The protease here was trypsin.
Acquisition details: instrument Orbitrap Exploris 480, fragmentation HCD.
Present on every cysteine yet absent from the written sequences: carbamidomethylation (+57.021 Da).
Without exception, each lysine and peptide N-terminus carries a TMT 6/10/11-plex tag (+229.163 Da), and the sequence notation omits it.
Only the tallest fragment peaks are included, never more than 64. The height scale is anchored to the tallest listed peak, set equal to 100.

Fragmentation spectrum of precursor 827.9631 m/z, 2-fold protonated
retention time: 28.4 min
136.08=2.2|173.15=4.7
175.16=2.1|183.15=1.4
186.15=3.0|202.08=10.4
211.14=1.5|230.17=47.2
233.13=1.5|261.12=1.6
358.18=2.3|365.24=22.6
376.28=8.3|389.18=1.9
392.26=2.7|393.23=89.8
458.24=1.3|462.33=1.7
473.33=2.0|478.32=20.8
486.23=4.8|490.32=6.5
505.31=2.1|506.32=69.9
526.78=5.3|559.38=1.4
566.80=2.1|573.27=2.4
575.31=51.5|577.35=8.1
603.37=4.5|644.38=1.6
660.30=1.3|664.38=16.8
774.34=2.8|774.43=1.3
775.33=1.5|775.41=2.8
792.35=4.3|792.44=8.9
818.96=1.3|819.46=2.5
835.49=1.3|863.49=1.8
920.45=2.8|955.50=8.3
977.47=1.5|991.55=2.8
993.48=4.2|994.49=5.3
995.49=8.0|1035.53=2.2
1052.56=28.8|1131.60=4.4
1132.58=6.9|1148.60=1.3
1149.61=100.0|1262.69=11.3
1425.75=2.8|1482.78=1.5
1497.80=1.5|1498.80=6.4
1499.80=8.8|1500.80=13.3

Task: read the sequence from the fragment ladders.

The precursor has m/z 827.9631 and charge 2+, which gives a neutral mass of 1653.912 Da.

Take water plus a proton (19.018) as the start and read the y series from the C-terminus:
y1 376.28: +357.26 = K(+229.16)
y2 490.32: +114.04 = N
y3 577.35: +87.03 = S
y4 664.38: +87.03 = S
y5 792.44: +128.06 = Q
y6 955.50: +163.06 = Y
y7 1052.56: +97.06 = P
y8 1149.61: +97.05 = P
y9 1262.69: +113.08 = L/I
MH+ exceeds the last y ion by 392.23, corresponding to Y with the terminal +229.16

b ladder from the N-terminus, baseline proton = 1.007:
b1 393.23: +392.22 = Y with the terminal +229.16
b2 506.32: +113.09 = L/I
b3 603.37: +97.05 = P
b5 863.49: +260.12 = a gap, perhaps L/I + M(+15.99), or P + Y
b6 991.55: +128.06 = Q

This spectrum was matched to YLPPYQSSNK, which has a computed mass of 1653.913 Da. Telling L from I takes more than these masses.

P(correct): 99%
Assigned peaks:
- immonium Y, 136.08
- internal LP-CO, 183.15
- internal LP, 211.14
- tag ion, 230.17
- internal PY-CO, 233.13
- internal PY, 261.12
- internal PPY, 358.18
- a1, 365.24
- y1, 376.28
- internal PYQ, 389.18
- b1, 393.23
- a2, 478.32
- internal PPYQ, 486.23
- y2, 490.32
- b2, 506.32
- y7++, 526.78
- y8-NH3++, 566.80
- internal PPYQS, 573.27
- y8++, 575.31
- y3, 577.35
- b3, 603.37
- internal PPYQSS, 660.30
- y4, 664.38
- y5-H2O, 774.43
- y5-NH3, 775.41
- y5, 792.44
- parent-H2O++, 818.96
- parent-NH3++, 819.46
- a5, 835.49
- b5, 863.49
- y6, 955.50
- b6, 991.55
- y7-NH3, 1035.53
- y7, 1052.56
- y8-H2O, 1131.60
- y8-NH3, 1132.58
- y8, 1149.61
- y9, 1262.69